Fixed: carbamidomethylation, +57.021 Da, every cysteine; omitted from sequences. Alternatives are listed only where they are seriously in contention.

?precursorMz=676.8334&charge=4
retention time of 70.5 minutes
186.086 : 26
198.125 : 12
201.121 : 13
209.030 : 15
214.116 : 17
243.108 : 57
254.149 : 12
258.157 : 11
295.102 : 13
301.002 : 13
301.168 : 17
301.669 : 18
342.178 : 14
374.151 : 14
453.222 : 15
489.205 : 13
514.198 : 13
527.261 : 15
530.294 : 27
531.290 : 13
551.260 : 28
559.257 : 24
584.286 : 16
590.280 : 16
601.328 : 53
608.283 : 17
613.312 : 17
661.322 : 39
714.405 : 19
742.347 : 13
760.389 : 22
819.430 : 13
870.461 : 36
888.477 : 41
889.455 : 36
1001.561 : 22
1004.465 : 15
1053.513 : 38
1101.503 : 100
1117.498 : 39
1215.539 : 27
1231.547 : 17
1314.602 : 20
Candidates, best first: {"KSTNVALSSIM(ox)GGQVNPDEVAHFMR": "99%"}
Molecular formula: C114H186N34O38S2 | Source protein: Pyruvate:ferredoxin oxidoreductase alpha subunit (forA, A0A0K2G835) | Position in protein: 418-442 | Organism: Nitrospira moscoviensis | Measured neutral mass: 2703.304 Da
Fragment matches: 186.086 internal GQ, 198.125 b2-H2O, 201.121 internal LS, 214.116 internal NV, 243.108 internal GGQ, 301.168 b6^2+, 342.178 internal QVN, 453.222 y3, 530.294 b5, 551.260 y9^2+, 590.280 y4, 601.328 b6, 608.283 y10^2+, 661.322 y5, 714.405 b7, 760.389 y6, 870.461 b9-H2O, 888.477 b9, 1001.561 b10, 1004.465 y8, 1101.503 y9, 1215.539 y10, 1314.602 y11

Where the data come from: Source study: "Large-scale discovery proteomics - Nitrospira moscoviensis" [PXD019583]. This one is from Nitrospira moscoviensis. Sample details: run type: fraction series; strain: M-1; genome: NZ_CP011801.1; material: cells; medium: NOB mineral salts medium with nitrite; setting: membrane bioreactor, steady state; extract: soluble protein fraction, high pH reversed-phase fractionated; fraction: high pH fraction 7. The proteins had been digested by trypsin. Mass spectrometer used: Q Exactive.